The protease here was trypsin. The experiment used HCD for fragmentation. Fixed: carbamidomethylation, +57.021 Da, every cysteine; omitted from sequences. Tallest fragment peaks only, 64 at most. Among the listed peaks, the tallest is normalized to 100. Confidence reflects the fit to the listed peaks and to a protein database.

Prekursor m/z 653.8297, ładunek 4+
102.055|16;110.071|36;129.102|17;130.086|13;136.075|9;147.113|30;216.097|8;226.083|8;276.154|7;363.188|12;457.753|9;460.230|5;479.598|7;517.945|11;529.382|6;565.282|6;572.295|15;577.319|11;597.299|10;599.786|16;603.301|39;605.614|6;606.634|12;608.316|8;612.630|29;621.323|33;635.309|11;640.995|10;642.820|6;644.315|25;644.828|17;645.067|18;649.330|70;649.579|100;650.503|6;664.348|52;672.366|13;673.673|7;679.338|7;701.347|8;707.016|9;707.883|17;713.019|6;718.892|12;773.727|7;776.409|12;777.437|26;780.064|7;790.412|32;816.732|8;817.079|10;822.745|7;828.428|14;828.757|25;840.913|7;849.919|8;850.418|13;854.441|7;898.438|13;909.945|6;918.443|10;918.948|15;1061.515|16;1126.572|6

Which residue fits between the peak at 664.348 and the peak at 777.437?
Measured gap 113.089 versus residue mass 113.084: a match to leucine or isoleucine (L/I).

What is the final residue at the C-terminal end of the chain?
Lysine, written K.

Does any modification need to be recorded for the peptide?
Modifications to report: none.

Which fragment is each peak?
102.055: a1, 110.071: imm. H, 129.102: y1-H2O, 130.086: y1-NH3, 136.075: imm. Y, 147.113: y1, 216.097: a2, 226.083: b2-H2O, 276.154: y2, 363.188: y3, 457.753: y8++, 517.945: y14+++, 572.295: y15+++, 577.319: y5, 599.786: b11++, 608.316: y11++, 612.630: b17+++, 635.309: b12++, 649.330: precursor-H2O++++, 649.579: precursor-NH3++++, 664.348: y6, 672.366: y12++, 679.338: b19+++, 707.883: y13++, 713.019: b20+++, 776.409: y14++, 777.437: y7, 790.412: y22+++, 822.745: b23+++, 828.428: y23+++, 828.757: y23+++ M+1, 840.913: b16-H2O++, 849.919: b16++, 850.418: b16++ M+1, 898.438: b9, 909.945: b17-NH3++, 918.443: b17++, 918.948: b17++ M+1, 1061.515: b10, 1126.572: y10-H2O

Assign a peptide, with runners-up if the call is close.
- ENGGARLAEYHAKATEHLSTLSEK (confidence 99%)

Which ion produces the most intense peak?
The m/z 649.579 peak is precursor-NH3++++, meaning the whole peptide after loss of ammonia.

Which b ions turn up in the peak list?
b9, b10, b11, b12, b16, b17, b19, b20 and b23.

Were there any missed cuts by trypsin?
Yes, 2; the enzyme did not cut after R6 and K13.